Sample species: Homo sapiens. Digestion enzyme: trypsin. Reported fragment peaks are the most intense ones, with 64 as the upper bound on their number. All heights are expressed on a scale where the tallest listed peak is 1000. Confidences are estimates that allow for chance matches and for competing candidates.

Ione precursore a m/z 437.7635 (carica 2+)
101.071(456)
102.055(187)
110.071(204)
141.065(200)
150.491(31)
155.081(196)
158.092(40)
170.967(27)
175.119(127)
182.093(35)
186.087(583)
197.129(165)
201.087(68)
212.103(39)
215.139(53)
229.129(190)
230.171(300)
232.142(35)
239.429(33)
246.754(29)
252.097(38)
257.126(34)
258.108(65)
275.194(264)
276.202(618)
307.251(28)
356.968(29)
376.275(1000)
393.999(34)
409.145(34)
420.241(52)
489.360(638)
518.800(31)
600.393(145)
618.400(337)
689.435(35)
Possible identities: {"GAGAELK[TMT6plex]": "90%"}
Molecular formula: C35[13C]4H68N9[15N]O12; Monoisotopic mass: 873.5123 Da; Precursor error: +0.2 ppm; Explained intensity: 64%; Bond coverage: 4 of 6; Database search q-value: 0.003; From protein: 182 kDa tankyrase-1-binding protein (TNKS1BP1, Q9C0C2); Protein positions: 702-708; Protein's organism: Homo sapiens; Observed mass: 873.512 Da; Order not fixed by the main ion series: G1-G3
Assignments: a2 = 101.07 | imm E = 102.06 | a3 = 158.09 | b3 = 186.09 | int. AE = 201.09 | a4 = 229.13 | tag ion = 230.17 | b4 = 257.13 | int. GAE = 258.11 | y1 = 376.28 | y2 = 489.36 | y3-H2O = 600.39 | y3 = 618.40 | y4 = 689.44